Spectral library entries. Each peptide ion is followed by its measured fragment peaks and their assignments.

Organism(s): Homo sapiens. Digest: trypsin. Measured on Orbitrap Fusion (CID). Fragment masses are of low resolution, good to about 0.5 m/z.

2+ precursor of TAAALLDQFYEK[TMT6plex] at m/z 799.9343
297.08	24	b4-H2O+
376.32	70	y1+
410.16	34	b5-H2O+
428.06	35	?
487.32	26	y2-H2O+
505.29	56	y2+
513.32	21	a6+
523.35	42	b6-H2O+
541.18	35	b6+
585.33	23	?
634.97	21	?
637.71	30	?
642.58	26	?
643.43	25	?
668.35	96	y3+
669.34	23	y3+ M+1
675.31	22	?
678.37	24	y9++
682.51	21	?
688.63	21	?
704.90	26	?
711.35	22	?
723.34	35	?
747.28	24	?
751.16	22	?
766.97	20	?
778.53	22	?
779.52	21	?
781.54	24	?
784.51	35	b8+
787.76	33	?
790.80	61	parent-H2O++
815.41	70	y4+
816.49	21	y4+ M+1
827.94	23	?
853.37	24	?
876.27	20	?
877.54	31	?
909.70	25	?
913.51	34	?
926.29	46	?
931.47	77	b9+
932.52	21	b9+ M+1
938.39	22	?
942.53	24	?
943.49	43	y5+
956.95	25	?
969.28	21	?
976.61	21	?
982.65	30	?
983.52	21	?
986.93	22	?
999.09	25	?
1041.32	23	?
1047.26	29	?
1058.54	100	y6+
1089.83	21	?
1093.40	23	?
1094.55	43	b10+
1171.56	86	y7+
1205.56	22	b11-H2O+
1223.50	60	b11+
1224.54	23	b11+ M+1
1284.74	34	y8+
Chance of being right: 0.99

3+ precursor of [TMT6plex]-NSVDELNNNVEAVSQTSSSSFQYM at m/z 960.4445
313.08	39	y2+
521.06	65	?
522.06	32	?
615.21	24	?
664.72	75	?
665.39	43	?
675.28	28	y5+
720.54	24	?
729.29	47	?
756.64	36	?
762.27	25	y6+
764.69	69	b12++
765.31	51	?
787.31	24	?
814.26	98	b13++
814.86	79	?
849.43	29	y7+
850.51	20	y7+ M+1
858.00	35	b14++
887.43	34	b6+
888.31	32	?
892.94	25	?
899.21	32	?
904.99	100	?
911.05	40	?
936.25	43	y8+
940.42	35	?
942.22	25	?
972.62	86	b16++
973.40	21	?
998.34	24	?
1001.46	25	b7+
1007.50	50	?
1016.08	36	b17++
1037.34	38	y9+
1038.43	22	y9+ M+1
1041.64	35	?
1050.62	50	b18-H2O++
1085.31	34	?
1094.49	34	?
1103.30	53	b19++
1104.37	28	?
1138.19	25	?
1165.37	21	y10+
1202.61	25	?
1211.31	47	?
1212.14	24	?
1229.51	22	b9+
1252.43	94	y11+
1253.47	53	y11+ M+1
1254.44	23	?
1266.73	26	?
1275.68	59	?
1283.89	39	b22++
1284.65	78	?
1287.65	22	?
1328.60	36	b10+
1351.46	22	y12+
1365.78	66	b23++
1399.65	85	?
1400.65	99	?
1422.62	22	y13+
1627.73	70	b13+
1628.75	71	b13+ M+1
Chance of being right: 0.99

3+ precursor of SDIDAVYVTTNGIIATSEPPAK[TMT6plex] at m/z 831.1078
272.77	7	y3++
321.17	49	y4++
321.83	9	?
376.22	15	y1+
408.19	8	?
447.30	9	y2+
507.08	10	?
544.30	14	y3+
601.20	25	b6+
602.22	8	b6+ M+1
640.61	12	?
641.39	100	y4+
642.38	13	y4+ M+1
714.13	7	y12++
728.22	7	?
749.62	7	?
764.36	20	b7+ or y13++
768.49	7	?
770.41	11	y5+
786.38	7	?
796.66	9	?
799.61	7	?
806.06	7	y14-H2O++
807.18	8	?
810.43	9	?
813.35	12	?
814.88	29	y14++
816.03	11	?
817.72	11	b16++
819.32	14	?
821.87	11	?
843.31	8	?
852.31	10	b17-H2O++
857.44	9	y6+
863.43	32	b8+
864.54	19	?
893.10	7	?
916.75	29	?
917.48	7	?
922.48	9	?
926.03	22	b18++
936.64	20	?
937.51	8	?
945.91	12	y16++
946.54	8	?
961.29	7	?
964.45	7	b9+
970.43	16	?
988.48	14	?
989.62	7	?
1016.63	7	?
1058.23	11	?
1065.41	9	b10+
1069.60	8	?
1154.61	20	?
1155.57	9	?
1232.53	19	?
1250.62	12	?
1253.50	7	?
1349.61	10	b13+
1462.72	9	b14+
1832.73	10	?
1850.81	24	b18+
1851.80	11	b18+ M+1
Chance of being right: 0.99

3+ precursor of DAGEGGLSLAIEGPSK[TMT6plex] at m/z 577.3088
244.23	12	?
280.83	46	y3++
309.29	37	y4++
347.14	12	?
364.85	16	?
373.78	29	y5++
376.24	51	y1+
377.16	21	?
413.08	12	?
430.26	25	y6++
431.13	19	?
432.05	15	?
463.19	53	y2+
464.19	27	?
465.44	16	?
466.15	12	?
473.21	15	?
477.20	14	?
493.09	12	?
522.83	12	?
531.36	12	?
534.29	12	?
557.51	28	?
560.24	55	y3+
561.32	34	?
565.62	55	y9++
566.43	34	?
568.59	37	?
571.64	100	?
586.16	31	b13++
599.18	12	?
600.24	16	b7+ or y4-NH3+
601.16	15	?
613.39	12	?
617.26	22	y4+
618.28	17	?
622.30	12	y10++
635.57	18	?
644.03	14	?
644.64	19	?
647.07	12	?
678.51	26	?
679.62	17	?
689.93	15	?
691.03	47	?
692.18	31	?
724.35	14	?
746.37	15	y5+
755.45	18	?
756.41	18	?
772.69	13	?
778.44	15	?
779.35	18	?
799.41	12	?
800.32	15	b9+
801.40	20	?
871.44	12	b10+
872.39	15	?
984.45	15	b11+
985.38	19	?
1113.46	19	b12+
1114.51	26	?
1170.43	22	b13+
1171.51	29	?
Chance of being right: 0.99

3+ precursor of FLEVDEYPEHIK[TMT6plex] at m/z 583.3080
233.10	15	a2+
261.02	15	b2+
376.19	10	y1+
377.27	2	y1+ M+1
390.08	9	b3+
426.84	15	y5++
450.89	2	?
461.11	3	?
467.31	2	?
489.29	10	y2+
496.63	4	?
505.39	3	?
508.30	12	y6++
509.65	3	?
523.47	3	?
536.24	2	?
537.48	3	?
550.38	2	?
552.38	2	?
563.97	4	?
565.28	3	?
567.60	4	?
571.29	5	?
572.69	8	y7++
573.42	3	?
574.43	10	?
575.66	3	?
577.34	6	?
604.32	4	b5+
610.12	3	?
622.89	3	?
629.44	3	?
630.42	36	y8++ or b10++
652.99	2	?
658.17	3	?
664.27	2	?
667.31	3	?
668.43	3	?
677.09	3	?
677.95	2	?
679.92	40	y9++
680.83	2	?
686.28	3	?
687.29	3	?
690.86	2	?
693.09	2	?
697.35	3	?
714.97	3	?
717.31	3	?
731.93	3	?
733.12	4	?
735.34	7	?
736.31	2	?
744.51	100	y10++
789.31	3	?
790.33	3	?
797.15	2	?
800.76	7	y11++
801.84	3	?
808.62	4	?
815.96	2	?
874.65	2	?
896.27	4	b7+
1244.82	2	?
Chance of being right: 0.99